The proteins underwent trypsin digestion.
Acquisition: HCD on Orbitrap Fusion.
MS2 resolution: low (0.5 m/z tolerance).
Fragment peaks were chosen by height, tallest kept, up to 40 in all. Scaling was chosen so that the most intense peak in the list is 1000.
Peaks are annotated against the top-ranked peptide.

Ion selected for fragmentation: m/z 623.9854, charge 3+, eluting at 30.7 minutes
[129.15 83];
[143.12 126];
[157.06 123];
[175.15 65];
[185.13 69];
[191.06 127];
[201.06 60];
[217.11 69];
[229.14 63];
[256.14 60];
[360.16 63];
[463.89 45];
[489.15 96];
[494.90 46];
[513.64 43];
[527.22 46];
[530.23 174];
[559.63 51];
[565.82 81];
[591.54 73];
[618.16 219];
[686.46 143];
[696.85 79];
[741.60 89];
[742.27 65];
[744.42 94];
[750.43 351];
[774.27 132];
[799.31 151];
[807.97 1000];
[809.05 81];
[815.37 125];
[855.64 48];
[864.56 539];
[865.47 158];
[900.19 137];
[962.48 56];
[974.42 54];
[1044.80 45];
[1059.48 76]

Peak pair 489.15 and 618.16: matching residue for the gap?
The spacing comes out at 129.01. That corresponds to glutamate (E), residue mass 129.04.

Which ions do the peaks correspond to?
807.97  y14²⁺
864.56  y15²⁺
750.43  y13²⁺
618.16  y5
799.31  y14-NH3²⁺ or y14-H2O²⁺
686.46  y12²⁺
900.19  y16²⁺
774.27  y7
143.12  b2
157.06  y1-H2O
489.15  y4
741.60  y13-H2O²⁺ or y13-NH3²⁺
565.82  y10²⁺
175.15  y1
360.16  y3
256.14  b3
974.42  y9

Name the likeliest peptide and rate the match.
AAIDQQLREAGVEEQGR (prob. 99%)

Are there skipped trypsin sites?
1: after R8.

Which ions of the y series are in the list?
y1, y3, y4, y5, y7, y9, y10, y12, y13, y14, y15 and y16.